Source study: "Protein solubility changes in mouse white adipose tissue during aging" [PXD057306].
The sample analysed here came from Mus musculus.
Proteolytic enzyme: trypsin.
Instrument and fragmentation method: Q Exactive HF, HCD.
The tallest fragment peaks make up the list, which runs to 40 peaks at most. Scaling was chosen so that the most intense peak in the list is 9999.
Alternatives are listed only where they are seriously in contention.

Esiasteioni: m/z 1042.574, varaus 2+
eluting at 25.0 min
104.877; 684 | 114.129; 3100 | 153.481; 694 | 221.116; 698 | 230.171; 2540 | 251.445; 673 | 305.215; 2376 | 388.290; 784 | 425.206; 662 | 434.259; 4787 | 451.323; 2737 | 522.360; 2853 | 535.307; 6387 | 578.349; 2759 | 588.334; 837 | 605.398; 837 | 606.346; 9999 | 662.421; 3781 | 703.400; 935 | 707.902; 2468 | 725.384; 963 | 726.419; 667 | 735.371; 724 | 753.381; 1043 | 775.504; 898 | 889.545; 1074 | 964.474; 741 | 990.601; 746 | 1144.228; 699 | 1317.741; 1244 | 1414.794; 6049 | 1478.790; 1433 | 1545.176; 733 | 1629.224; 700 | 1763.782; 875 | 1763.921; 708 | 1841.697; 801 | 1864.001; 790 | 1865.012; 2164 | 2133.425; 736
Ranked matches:
1) (tmtpro)-ETAPPTETNLGM(ox)AK(tmtpro) [99%]
Modifications: a TMTpro tag on the N-terminus, oxidation on M12 and a TMTpro tag on K14
Molecular formula: C77[13C]14H152N18[15N]4O30S
Explained intensity: 69%
Cleavages seen: 7 of 13
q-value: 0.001
From protein: Microtubule-associated protein 4 (Map4, P27546)
Species: Mus musculus
Order not shown by the fragments: P5-L10, G11-M12
Annotation:
451.323  y_1
522.360  y_2
726.419  y_4
1478.790  y_11
434.259  b_1
535.307  b_2
606.346  b_3
703.400  b_4
605.398  y_3-CH4SO
662.421  y_4-CH4SO
775.504  y_5-CH4SO
889.545  y_6-CH4SO
990.601  y_7-CH4SO
1317.741  y_10-CH4SO
1414.794  y_11-CH4SO
588.334  b_3-H2O
578.349  a_3
425.206  int. PPTE
305.215  intact tag